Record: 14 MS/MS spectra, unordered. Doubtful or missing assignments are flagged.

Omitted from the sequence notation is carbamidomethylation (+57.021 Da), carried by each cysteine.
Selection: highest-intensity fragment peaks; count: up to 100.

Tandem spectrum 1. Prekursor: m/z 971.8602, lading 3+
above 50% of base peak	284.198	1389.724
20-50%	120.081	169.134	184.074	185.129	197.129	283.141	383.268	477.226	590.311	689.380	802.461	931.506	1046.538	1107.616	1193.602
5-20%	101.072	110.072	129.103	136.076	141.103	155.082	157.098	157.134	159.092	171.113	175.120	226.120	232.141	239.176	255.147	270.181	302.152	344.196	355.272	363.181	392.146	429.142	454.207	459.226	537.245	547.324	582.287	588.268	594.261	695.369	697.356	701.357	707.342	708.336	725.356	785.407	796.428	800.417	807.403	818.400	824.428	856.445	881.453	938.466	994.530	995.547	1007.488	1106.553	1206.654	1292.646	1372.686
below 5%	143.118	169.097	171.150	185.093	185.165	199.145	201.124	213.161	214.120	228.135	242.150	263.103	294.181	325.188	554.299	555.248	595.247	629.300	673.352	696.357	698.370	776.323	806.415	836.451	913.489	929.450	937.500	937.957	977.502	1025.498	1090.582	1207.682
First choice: no peptide assigned
Neutral mass: 2912.559 Da

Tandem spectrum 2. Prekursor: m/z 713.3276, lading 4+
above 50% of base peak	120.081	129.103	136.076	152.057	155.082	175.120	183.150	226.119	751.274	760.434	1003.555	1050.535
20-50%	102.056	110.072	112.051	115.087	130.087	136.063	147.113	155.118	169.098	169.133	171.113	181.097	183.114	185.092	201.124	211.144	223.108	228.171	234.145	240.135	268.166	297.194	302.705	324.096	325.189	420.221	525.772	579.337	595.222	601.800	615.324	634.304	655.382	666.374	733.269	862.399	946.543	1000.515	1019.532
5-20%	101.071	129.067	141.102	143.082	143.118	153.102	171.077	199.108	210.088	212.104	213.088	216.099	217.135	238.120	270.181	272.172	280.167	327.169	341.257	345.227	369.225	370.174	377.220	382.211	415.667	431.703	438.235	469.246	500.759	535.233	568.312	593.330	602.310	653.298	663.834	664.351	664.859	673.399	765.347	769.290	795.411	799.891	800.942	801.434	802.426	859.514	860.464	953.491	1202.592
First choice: RDS(ph)GVSS(ph)PPISTPGISTPGTESPHGLR with an M+1 precursor 20% or RDS(ph)GVSSPPIST(ph)PGISTPGTESPHGLR with an M+1 precursor 15% or RDS(ph)GVS(ph)SPPISTPGISTPGTESPHGLR with an M+1 precursor 5% or RDS(ph)GVSSPPIS(ph)TPGISTPGTESPHGLR with an M+1 precursor 5% or another sequence or form 55%
These differ only in where the modification sits.
Neutral mass: 2849.281 Da (M+1 peak)
Peak assignments (top candidate):
- immonium E, 102.056
- immonium H, 110.072
- y1, 175.120
- y3, 345.227
- y10++, 525.772
- y5, 579.337
- b5, 595.222
- y6, 666.374
- b7-H3PO4, 751.274
- y7, 795.411
- y9, 953.491
- y10, 1050.535

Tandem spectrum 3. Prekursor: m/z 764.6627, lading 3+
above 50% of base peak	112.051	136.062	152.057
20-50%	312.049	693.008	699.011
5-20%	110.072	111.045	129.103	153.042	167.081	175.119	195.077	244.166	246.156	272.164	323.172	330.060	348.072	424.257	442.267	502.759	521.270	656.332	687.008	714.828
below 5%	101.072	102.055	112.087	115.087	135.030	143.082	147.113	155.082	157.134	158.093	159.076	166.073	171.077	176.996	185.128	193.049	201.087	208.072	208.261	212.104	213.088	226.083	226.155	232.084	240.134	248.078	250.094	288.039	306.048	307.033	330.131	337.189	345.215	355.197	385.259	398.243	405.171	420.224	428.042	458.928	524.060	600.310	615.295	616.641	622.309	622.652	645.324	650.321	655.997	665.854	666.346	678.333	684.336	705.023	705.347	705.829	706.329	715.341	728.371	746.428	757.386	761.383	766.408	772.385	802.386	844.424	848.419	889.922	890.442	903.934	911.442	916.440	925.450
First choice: ETPSRS(ph)PS(ph)VADRSPSTTEAR with an M+1 precursor 25% or ET(ph)PSRSPS(ph)VADRSPSTTEAR with an M+1 precursor 15% or ET(ph)PSRS(ph)PSVADRSPSTTEAR with an M+1 precursor 15% or ETPS(ph)RSPS(ph)VADRSPSTTEAR with an M+1 precursor 5% or another sequence or form 40%
These differ only in where the modification sits.
Neutral mass: 2290.966 Da (M+1 peak)
Peak assignments (top candidate):
- a1, 102.055
- immonium R-NH3, 112.087
- y1-NH3, 158.093
- y1, 175.119
- b2-H2O, 213.088
- y2, 246.156
- y9++, 502.759
- y12++, 645.324
- y14-H3PO4++, 728.371
- y7, 761.383
- y8, 848.419
- y16-H3PO4++, 889.922

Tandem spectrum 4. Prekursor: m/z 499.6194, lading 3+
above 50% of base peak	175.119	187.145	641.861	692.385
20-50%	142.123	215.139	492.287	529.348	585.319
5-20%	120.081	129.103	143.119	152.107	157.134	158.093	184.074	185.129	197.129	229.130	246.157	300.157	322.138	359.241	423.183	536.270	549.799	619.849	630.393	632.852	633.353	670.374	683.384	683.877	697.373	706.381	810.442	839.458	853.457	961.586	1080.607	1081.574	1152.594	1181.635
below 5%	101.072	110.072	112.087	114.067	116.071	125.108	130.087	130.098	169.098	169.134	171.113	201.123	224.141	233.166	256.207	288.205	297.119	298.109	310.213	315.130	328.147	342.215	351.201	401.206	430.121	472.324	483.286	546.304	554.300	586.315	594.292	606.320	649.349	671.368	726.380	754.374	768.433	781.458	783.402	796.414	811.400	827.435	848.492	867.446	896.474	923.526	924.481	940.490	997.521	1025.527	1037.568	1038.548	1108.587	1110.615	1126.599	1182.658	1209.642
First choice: ITLADLFATGIIAR and a sodium ion in place of a proton (+21.982 Da), position not fixed by the fragments 90%
From protein: Elongation factor 1-gamma (NCU03826, Q7S7R7); Protein's organism: Neurospora crassa; Neutral mass: 1495.836 Da
Peak assignments:
- immonium R-NH3, 112.087
- immonium F, 120.081
- internal GI-CO, 143.119
- internal LA-CO, 157.134
- y1-NH3, 158.093
- internal GI, 171.113
- y1, 175.119
- internal LA, 185.129
- a2, 187.145
- b2-H2O, 197.129
- b2, 215.139
- y2-NH3, 229.130
- y2, 246.157
- b3-H2O, 310.213
- internal LAD(na), 322.138
- y3-NH3, 342.215
- y3, 359.241
- internal TLAD(na), 423.183
- y4, 472.324
- y5, 529.348
- b5, 536.270
- y10++, 549.799
- y11++, 585.319
- y6, 630.393
- y12-H2O++, 632.852
- y12-NH3++, 633.353
- y12++, 641.861
- b6, 649.349
- y13-H2O++, 683.384
- y13-NH3++, 683.877
- y13++, 692.385
- b7, 796.414
- y8, 848.492
- y9, 961.586
- b10, 1025.527
- y10-NH3, 1081.574
- y11-NH3, 1152.594

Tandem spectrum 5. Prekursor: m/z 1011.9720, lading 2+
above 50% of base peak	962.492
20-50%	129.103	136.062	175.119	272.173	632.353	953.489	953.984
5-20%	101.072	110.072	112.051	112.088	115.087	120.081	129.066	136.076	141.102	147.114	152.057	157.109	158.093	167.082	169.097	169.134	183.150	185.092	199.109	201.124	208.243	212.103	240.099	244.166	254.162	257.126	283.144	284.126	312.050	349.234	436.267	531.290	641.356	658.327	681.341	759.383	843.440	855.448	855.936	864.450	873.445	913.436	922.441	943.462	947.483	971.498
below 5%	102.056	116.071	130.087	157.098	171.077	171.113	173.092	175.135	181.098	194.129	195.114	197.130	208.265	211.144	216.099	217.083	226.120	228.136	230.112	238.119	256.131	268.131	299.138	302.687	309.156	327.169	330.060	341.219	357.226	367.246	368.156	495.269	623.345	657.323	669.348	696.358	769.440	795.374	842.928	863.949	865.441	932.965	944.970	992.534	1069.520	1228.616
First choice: RPIS(ph)MESVVGPNGSPASTR with an M+1 precursor 55% or RPISMES(ph)VVGPNGSPASTR with an M+1 precursor 10% or another sequence or form 35%
These differ only in where the modification sits.
Neutral mass: 2021.929 Da (M+1 peak)
Peak assignments (top candidate):
- immonium E, 102.056
- immonium R-NH3, 112.088
- y1-H2O, 157.109
- y1-NH3, 158.093
- y1, 175.119
- internal SPA-H2O, 238.119
- b2, 254.162
- internal SPA, 256.131
- b3-H2O, 349.234
- b3, 367.246
- b4-H3PO4, 436.267
- y5, 531.290
- b6-H3PO4, 696.358
- y10, 943.462
- p-H3PO4++, 962.492

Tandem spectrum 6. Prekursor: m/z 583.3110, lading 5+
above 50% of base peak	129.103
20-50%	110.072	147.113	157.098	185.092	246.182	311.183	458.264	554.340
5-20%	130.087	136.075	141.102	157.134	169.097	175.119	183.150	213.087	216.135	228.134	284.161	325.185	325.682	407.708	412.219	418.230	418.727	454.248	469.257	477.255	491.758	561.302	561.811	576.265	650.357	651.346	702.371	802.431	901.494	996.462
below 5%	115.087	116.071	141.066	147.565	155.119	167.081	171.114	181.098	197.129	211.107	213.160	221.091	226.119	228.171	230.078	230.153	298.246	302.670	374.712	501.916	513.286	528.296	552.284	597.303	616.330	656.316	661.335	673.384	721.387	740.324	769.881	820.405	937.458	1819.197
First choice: SPVQQTKPSPAPTSTTADSKVESKPDVK with an M+2 precursor 90%
Molecular formula: C124H208N34O46; Calculated mass: 2909.4982 Da; Explained intensity: 52%; From protein: LsmAD domain-containing protein (NCU05400, Q1K8R9); Protein's organism: Neurospora crassa; Neutral mass: 2911.519 Da (M+2 peak); Order taken from the database: S1-P2, Q5-S9, P10-A11, P12-T15, T16-A17, D18-K20, S23-K24, P25-D26
Peak assignments:
- y1-H2O, 129.103
- y1-NH3, 130.087
- y1, 147.113
- a2, 157.098
- b2-H2O, 167.081
- b2, 185.092
- y2-H2O, 228.171
- y2, 246.182
- b3, 284.161
- internal PVQ, 325.185
- b4, 412.219
- y4, 458.264
- b9++, 477.255
- b11++, 561.302
- y17+++, 597.303
- y11++, 616.330
- b13-H2O++, 651.346
- y6, 673.384
- y13++, 702.371
- y7, 802.431
- y8, 901.494

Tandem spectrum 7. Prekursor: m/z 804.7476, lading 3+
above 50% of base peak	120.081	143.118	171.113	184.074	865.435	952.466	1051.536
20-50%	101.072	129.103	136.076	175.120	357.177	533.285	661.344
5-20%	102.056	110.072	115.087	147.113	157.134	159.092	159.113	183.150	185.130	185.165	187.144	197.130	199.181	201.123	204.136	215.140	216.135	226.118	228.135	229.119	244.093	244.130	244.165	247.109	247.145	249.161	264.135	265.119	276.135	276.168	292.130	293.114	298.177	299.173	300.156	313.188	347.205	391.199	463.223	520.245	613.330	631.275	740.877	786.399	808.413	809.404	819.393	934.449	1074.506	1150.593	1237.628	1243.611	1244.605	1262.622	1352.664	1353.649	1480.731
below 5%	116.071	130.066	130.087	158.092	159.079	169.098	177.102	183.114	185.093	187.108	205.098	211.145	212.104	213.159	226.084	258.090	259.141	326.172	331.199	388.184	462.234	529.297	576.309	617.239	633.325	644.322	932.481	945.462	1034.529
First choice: AVQ(deam)YLNEIKDSVVSGFQWATR 90% or AVQYLN(deam)EIKDSVVSGFQWATR 5%
These differ only in where the modification sits.
Molecular formula: C109H166N28O34; Calculated mass: 2411.2121 Da; Explained intensity: 70%; From protein: Elongation factor 2 (cot-3, Q96X45); Protein's organism: Neurospora crassa; Neutral mass: 2411.221 Da; Order taken from the database: A1-V2, N6-E7
Peak assignments (top candidate):
- immonium Q, 101.072
- immonium E, 102.056
- immonium F, 120.081
- immonium Y, 136.076
- a2, 143.118
- y1-NH3, 158.092
- immonium W, 159.092
- internal SV-CO, 159.113
- internal SV-H2O, 169.098
- b2, 171.113
- y1, 175.120
- internal GF-CO, 177.102
- internal SV, 187.108
- internal VQ(deam)-CO, 201.123
- internal GF, 205.098
- internal KD-CO, 216.135
- internal NE-H2O, 226.084
- internal LN, 228.135
- internal VQ(deam), 229.119
- internal NE, 244.093
- internal KD, 244.130
- y2-NH3, 259.141
- internal Q(deam)Y-CO, 265.119
- internal FQ, 276.135
- y2, 276.168
- internal SGF, 292.130
- internal Q(deam)Y, 293.114
- b3, 300.156
- y3, 347.205
- internal LNE, 357.177
- internal YLN, 391.199
- b4, 463.223
- internal Q(deam)YLN, 520.245
- y4, 533.285
- b5, 576.309
- y5-NH3, 644.322
- y5, 661.344
- y13++, 740.877
- y6, 808.413
- b7, 819.393
- y7, 865.435
- b8, 932.481
- y8-H2O, 934.449
- y8, 952.466
- y9, 1051.536
- y10, 1150.593
- y11, 1237.628
- b11-H2O, 1244.605
- b11, 1262.622
- y12, 1352.664

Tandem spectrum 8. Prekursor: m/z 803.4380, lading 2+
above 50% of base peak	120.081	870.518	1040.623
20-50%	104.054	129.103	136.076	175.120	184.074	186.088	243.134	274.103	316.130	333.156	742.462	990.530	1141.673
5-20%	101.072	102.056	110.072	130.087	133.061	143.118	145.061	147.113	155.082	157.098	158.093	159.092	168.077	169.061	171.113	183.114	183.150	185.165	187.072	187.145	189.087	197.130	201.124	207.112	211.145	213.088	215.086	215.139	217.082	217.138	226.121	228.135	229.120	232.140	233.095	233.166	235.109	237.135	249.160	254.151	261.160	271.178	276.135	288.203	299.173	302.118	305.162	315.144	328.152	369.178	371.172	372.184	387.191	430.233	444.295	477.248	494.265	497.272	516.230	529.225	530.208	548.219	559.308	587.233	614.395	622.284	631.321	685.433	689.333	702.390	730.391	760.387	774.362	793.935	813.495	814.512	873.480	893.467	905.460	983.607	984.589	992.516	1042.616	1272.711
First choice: QGFMTGIGAGAGIGVLR with an M+1 precursor 99%
Molecular formula: C70H117N21O20S; Calculated mass: 1603.8504 Da; Explained intensity: 52%; From protein: Cytochrome c oxidase assembly protein COX20, mitochondrial (NCU04549, Q7RWE2); Protein's organism: Neurospora crassa; Neutral mass: 1604.861 Da (M+1 peak); Order taken from the database: Q1-G2, G12-I13, G14-V15
Peak assignments:
- a1, 101.072
- immonium M, 104.054
- immonium F, 120.081
- internal GV-CO, 129.103
- internal GI-CO, 143.118
- internal GV, 157.098
- a2, 158.093
- b2-H2O, 168.077
- b2-NH3, 169.061
- internal GI, 171.113
- y1, 175.120
- b2, 186.088
- internal MT-H2O, 215.086
- internal GIG, 228.135
- internal MT, 233.095
- y2-NH3, 271.178
- y2, 288.203
- internal GIGA, 299.173
- a3, 305.162
- b3-H2O, 315.144
- b3-NH3, 316.130
- b3, 333.156
- y4, 444.295
- b5-NH3, 548.219
- y6, 614.395
- y7, 685.433
- y16-NH3++, 730.391
- y8, 742.462
- b8-H2O, 774.362
- p-H2O++, 793.935
- y9, 813.495
- y10, 870.518
- y11, 983.607
- y12, 1040.623
- y13, 1141.673
- y14, 1272.711

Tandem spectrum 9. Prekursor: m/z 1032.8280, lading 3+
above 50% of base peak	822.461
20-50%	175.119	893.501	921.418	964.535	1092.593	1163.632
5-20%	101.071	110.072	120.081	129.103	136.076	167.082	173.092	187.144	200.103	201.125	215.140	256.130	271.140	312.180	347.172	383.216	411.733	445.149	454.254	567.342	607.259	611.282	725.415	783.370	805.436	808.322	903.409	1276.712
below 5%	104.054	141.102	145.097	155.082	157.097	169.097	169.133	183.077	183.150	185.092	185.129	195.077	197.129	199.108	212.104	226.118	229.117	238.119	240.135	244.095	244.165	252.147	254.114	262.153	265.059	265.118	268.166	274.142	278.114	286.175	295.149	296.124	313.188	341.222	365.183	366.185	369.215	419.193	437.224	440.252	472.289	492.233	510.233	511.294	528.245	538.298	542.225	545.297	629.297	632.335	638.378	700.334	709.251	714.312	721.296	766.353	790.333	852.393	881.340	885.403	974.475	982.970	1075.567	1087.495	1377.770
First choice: KTMMDGGSLPS(ph)PTYTATIAQAAPSAIAAHR with an M+1 precursor 75% or KTMMDGGSLPSPTYT(ph)ATIAQAAPSAIAAHR with an M+1 precursor 10% or KTMMDGGSLPSPT(ph)YTATIAQAAPSAIAAHR with an M+1 precursor 10%
These differ only in where the modification sits.
From protein: Cell pattern formation-associated protein asm-1 (Asm-1, Q1K6U0); Protein's organism: Neurospora crassa; Neutral mass: 3095.462 Da (M+1 peak)
Peak assignments (top candidate):
- immonium Q, 101.071
- immonium M, 104.054
- immonium H, 110.072
- immonium Y, 136.076
- internal AP-CO, 141.102
- internal TA-CO, 145.097
- internal TA-H2O, 155.082
- internal PS-CO, 157.097
- internal PS-H2O, 167.082
- internal AP, 169.097
- internal TA, 173.092
- y1, 175.119
- internal PS, 185.092
- internal IA, 185.129
- internal TI-CO, 187.144
- internal TI-H2O, 197.129
- internal PT, 199.108
- internal AQ, 200.103
- internal SL, 201.125
- internal TI, 215.140
- internal APS-H2O, 238.119
- internal AAP, 240.135
- internal APS, 256.130
- internal PS(ph), 265.059
- internal TY, 265.118
- internal ATI-H2O, 268.166
- internal AQA, 271.140
- internal TAT, 274.142
- internal ATI, 286.175
- y2-NH3, 295.149
- y2, 312.180
- internal IAQ, 313.188
- y3-NH3, 366.185
- internal PSAI, 369.215
- y3, 383.216
- y8++, 411.733
- y4-NH3, 437.224
- internal PSAIA, 440.252
- y4, 454.254
- b4, 492.233
- y5, 567.342
- b5, 607.259
- y6, 638.378
- b7, 721.296
- y7, 725.415
- b8-H2O, 790.333
- y8-NH3, 805.436
- b8, 808.322
- y8, 822.461
- y9, 893.501
- b9-H2O, 903.409
- b9, 921.418
- y10, 964.535
- y11-NH3, 1075.567
- b11-H3PO4, 1087.495
- y11, 1092.593
- y12, 1163.632
- y13, 1276.712
- y14, 1377.770

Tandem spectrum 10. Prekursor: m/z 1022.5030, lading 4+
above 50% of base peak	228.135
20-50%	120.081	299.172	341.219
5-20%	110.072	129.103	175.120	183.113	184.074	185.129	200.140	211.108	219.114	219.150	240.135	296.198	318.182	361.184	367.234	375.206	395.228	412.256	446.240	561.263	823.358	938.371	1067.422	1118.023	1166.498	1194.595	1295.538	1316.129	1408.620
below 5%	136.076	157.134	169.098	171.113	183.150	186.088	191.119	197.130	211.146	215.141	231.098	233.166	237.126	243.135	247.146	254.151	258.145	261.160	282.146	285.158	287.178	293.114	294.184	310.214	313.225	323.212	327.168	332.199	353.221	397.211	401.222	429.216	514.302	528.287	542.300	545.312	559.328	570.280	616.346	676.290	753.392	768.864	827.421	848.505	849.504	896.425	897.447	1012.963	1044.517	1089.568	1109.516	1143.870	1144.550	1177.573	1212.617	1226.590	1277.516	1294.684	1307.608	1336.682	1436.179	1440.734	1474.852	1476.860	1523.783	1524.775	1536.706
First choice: LNLAFVANLFNTHPALDPITEEEKLEVEDFDAEGER with an M+1 precursor 50% or LNLAFVAN(deam)LFNTHPALDPITEEEKLEVEDFDAEGER 25% or LNLAFVANLFN(deam)THPALDPITEEEKLEVEDFDAEGER 20%
The extra dalton could be deamidation or an isotope peak.
From protein: Fimbrin (fim, Q7RVP7); Protein's organism: Neurospora crassa; Neutral mass: 4085.983 Da (M+1 peak)
Peak assignments (top candidate):
- immonium H, 110.072
- immonium F, 120.081
- internal LA-CO, 157.134
- internal PA, 169.098
- internal VA, 171.113
- y1, 175.120
- internal PI-CO, 183.150
- internal LA, 185.129
- internal AN, 186.088
- internal AF-CO, 191.119
- internal IT-H2O, 197.130
- a2, 200.140
- b2-NH3, 211.108
- internal PI, 211.146
- internal IT, 215.141
- internal AF, 219.114
- internal FV-CO, 219.150
- b2, 228.135
- internal TE, 231.098
- internal LF-CO, 233.166
- internal EK-H2O, 240.135
- internal LE, 243.135
- internal FV, 247.146
- internal EK, 258.145
- internal LF, 261.160
- internal VAN, 285.158
- internal NLA, 299.172
- a3, 313.225
- internal AFV, 318.182
- b3-H2O, 323.212
- internal LAF, 332.199
- b3, 341.219
- y3, 361.184
- internal NLF, 375.206
- b4-NH3, 395.228
- internal PALD, 397.211
- b4, 412.256
- internal NLAF, 446.240
- b5-NH3, 542.300
- b5, 559.328
- y5, 561.263
- internal PITEE, 570.280
- y6, 676.290
- y13++, 768.864
- y7, 823.358
- y17++, 1012.963
- y9, 1067.422
- y19-NH3++, 1109.516
- y19++, 1118.023
- y10, 1166.498
- y11-H2O, 1277.516
- y11, 1295.538
- y23-NH3++, 1307.608
- y23++, 1316.129
- y12, 1408.620
- y13, 1536.706

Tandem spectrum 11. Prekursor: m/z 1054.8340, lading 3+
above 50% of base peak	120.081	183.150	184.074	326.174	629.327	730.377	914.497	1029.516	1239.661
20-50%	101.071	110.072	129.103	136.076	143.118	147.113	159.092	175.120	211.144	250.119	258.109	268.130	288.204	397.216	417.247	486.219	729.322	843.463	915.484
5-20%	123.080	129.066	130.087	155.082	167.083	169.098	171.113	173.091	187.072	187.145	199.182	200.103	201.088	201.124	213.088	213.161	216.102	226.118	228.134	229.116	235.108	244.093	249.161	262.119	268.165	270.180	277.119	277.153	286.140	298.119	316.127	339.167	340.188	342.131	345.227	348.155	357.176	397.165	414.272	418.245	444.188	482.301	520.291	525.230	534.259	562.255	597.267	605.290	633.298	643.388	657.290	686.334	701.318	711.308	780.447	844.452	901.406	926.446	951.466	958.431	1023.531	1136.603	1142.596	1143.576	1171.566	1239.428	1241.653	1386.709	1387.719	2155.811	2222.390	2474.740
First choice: WEQEGVFEVDAPSTAEFPLDAITPDELR with an M+1 precursor 99%
Molecular formula: C142H209N33O49; Calculated mass: 3160.4877 Da; Explained intensity: 60%; From protein: Leucine--tRNA ligase, cytoplasmic (leu-6, P10857); Protein's organism: Neurospora crassa; Neutral mass: 3161.480 Da (M+1 peak); Order taken from the database: W1-E2, E4-V6, E8-E16, P24-D25
Peak assignments:
- immonium Q, 101.071
- immonium F, 120.081
- internal TA-H2O, 155.082
- immonium W, 159.092
- internal AP, 169.098
- internal TA, 173.091
- y1, 175.120
- internal PL-CO, 183.150
- internal EG, 187.072
- internal AE, 201.088
- internal PL, 211.144
- internal PD, 213.088
- internal EQ, 258.109
- internal EGV-H2O, 268.130
- internal FE, 277.119
- internal EGV, 286.140
- y2, 288.204
- b2-H2O, 298.119
- b2, 316.127
- internal PLD, 326.174
- internal PDE, 342.131
- internal AEF, 348.155
- y6-NH3++, 357.176
- y3, 417.247
- b3, 444.188
- internal PSTAE, 486.219
- y5, 629.327
- b6-H2O, 711.308
- b6, 729.322
- y6, 730.377
- y7, 843.463
- y8, 914.497
- y9, 1029.516
- y10, 1142.596
- y21++, 1143.576
- y11, 1239.661
- y12, 1386.709
- y12 M+1, 1387.719

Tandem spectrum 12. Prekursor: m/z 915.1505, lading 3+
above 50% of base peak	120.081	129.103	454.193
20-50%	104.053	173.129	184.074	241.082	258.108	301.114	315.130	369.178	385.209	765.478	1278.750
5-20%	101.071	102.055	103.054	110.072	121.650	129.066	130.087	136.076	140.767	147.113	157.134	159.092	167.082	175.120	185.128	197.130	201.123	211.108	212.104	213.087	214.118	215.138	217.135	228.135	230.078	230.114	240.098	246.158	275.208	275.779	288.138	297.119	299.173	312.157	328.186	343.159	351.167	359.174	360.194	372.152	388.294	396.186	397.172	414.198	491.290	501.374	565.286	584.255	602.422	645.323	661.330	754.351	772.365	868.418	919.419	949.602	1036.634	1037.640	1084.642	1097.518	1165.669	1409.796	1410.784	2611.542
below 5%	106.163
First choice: QEGVGMVAINDAFMLESAIYTLLKK with an M+2 precursor 95%
Molecular formula: C123H201N29O37S2; Calculated mass: 2740.4180 Da; Explained intensity: 66%; From protein: Farnesyl pyrophosphate synthase (fpp, Q92250); Protein's organism: Neurospora crassa; Neutral mass: 2742.430 Da (M+2 peak); Order taken from the database: Q1-E2, G5-A8, I9-F13, A18-I19
Peak assignments:
- a1, 101.071
- immonium E, 102.055
- immonium M, 104.053
- immonium F, 120.081
- y1-H2O, 129.103
- y1-NH3, 130.087
- immonium Y, 136.076
- y1, 147.113
- internal AI-CO, 157.134
- internal AI, 185.128
- internal TL-H2O, 197.130
- internal GVG, 214.118
- internal TL, 215.138
- internal IN, 228.135
- internal ND, 230.078
- a2, 230.114
- b2-H2O, 240.098
- b2-NH3, 241.082
- b2, 258.108
- y2, 275.208
- internal VGM, 288.138
- b3-H2O, 297.119
- internal AIN, 299.173
- internal NDA, 301.114
- b3, 315.130
- internal IND, 343.159
- internal GMVA, 359.174
- y3, 388.294
- b4-H2O, 396.186
- b4-NH3, 397.172
- b4, 414.198
- b5-NH3, 454.193
- y4, 501.374
- b6-H2O, 584.255
- y5, 602.422
- b8-H2O, 754.351
- y6, 765.478
- b8, 772.365
- b9-NH3, 868.418
- y8, 949.602
- y9, 1036.634
- y9 M+1, 1037.640
- y10, 1165.669
- y11, 1278.750
- y12, 1409.796

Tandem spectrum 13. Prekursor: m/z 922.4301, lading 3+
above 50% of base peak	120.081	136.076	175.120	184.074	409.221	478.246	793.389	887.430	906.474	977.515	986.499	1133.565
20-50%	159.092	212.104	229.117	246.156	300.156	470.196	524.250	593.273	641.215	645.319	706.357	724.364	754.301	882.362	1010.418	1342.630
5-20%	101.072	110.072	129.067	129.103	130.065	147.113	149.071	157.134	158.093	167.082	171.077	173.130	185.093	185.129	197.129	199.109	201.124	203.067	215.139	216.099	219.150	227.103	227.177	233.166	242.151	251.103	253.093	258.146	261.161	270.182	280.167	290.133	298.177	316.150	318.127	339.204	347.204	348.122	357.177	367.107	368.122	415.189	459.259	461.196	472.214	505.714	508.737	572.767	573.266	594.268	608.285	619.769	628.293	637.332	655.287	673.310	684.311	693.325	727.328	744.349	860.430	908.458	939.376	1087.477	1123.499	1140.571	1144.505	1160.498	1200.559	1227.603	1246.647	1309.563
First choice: DHDASDLQGALDAIDSYALSIDMTAR with an M+1 precursor 99%
Molecular formula: C115H182N32O45S; Calculated mass: 2763.2658 Da; Explained intensity: 42%; From protein: 2-keto-4-pentenoate hydratase (NCU03283, V5IR23); Protein's organism: Neurospora crassa; Neutral mass: 2764.268 Da (M+1 peak); Order taken from the database: D1-H2, A4-D6
Peak assignments:
- immonium Q, 101.072
- immonium H, 110.072
- immonium Y, 136.076
- y1-NH3, 158.093
- y1, 175.120
- internal GAL, 242.151
- y2, 246.156
- b2, 253.093
- internal ALD, 300.156
- internal SDL, 316.150
- y3, 347.204
- internal DMT, 348.122
- internal DLQ, 357.177
- b3, 368.122
- b9++, 470.196
- y4, 478.246
- b10++, 505.714
- y5, 593.273
- b12++, 619.769
- b6, 641.215
- b13++, 655.287
- y6, 706.357
- b7, 754.301
- y7, 793.389
- b8, 882.362
- y8, 906.474
- b9, 939.376
- y9, 977.515
- b10, 1010.418
- b11, 1123.499
- y10, 1140.571
- y11, 1227.603
- b13, 1309.563
- y12, 1342.630

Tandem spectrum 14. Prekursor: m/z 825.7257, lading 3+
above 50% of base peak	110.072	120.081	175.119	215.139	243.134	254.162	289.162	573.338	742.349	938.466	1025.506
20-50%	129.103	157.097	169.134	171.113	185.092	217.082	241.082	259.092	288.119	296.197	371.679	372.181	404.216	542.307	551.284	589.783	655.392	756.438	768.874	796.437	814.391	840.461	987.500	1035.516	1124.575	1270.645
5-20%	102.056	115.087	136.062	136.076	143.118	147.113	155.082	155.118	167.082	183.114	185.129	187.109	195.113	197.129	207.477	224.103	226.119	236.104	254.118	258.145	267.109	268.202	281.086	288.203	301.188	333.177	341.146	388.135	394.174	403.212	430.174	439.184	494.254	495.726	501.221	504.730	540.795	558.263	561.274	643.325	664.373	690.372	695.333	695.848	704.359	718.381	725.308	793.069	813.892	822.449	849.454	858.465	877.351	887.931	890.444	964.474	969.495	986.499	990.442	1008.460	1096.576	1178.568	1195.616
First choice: RSANLITPQDSSHEPTS(ph)PTSLR with an M+1 precursor 70% or RSANLITPQDSSHEPT(ph)SPTSLR with an M+1 precursor 10% or RSANLITPQDS(ph)SHEPTSPTSLR with an M+1 precursor 5% or another sequence or form 15%
These differ only in where the modification sits.
From protein: non-specific serine/threonine protein kinase (stk-30, Q7RX41); Protein's organism: Neurospora crassa; Neutral mass: 2474.155 Da (M+1 peak)
Peak assignments (top candidate):
- immonium E, 102.056
- immonium H, 110.072
- y1, 175.119
- y2, 288.203
- b5, 542.307
- y5, 573.338
- b6, 655.392
- b13-NH3++, 695.848
- b13++, 704.359
- b7, 756.438
- b14++, 768.874
- y8-H3PO4, 840.461
- y9-H3PO4, 969.495
- b10, 1096.576
- b12, 1270.645

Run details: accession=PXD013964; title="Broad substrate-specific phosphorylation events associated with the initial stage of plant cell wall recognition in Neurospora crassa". The sample was prepared from Neurospora crassa. Enzyme: trypsin. The instrument was Q Exactive.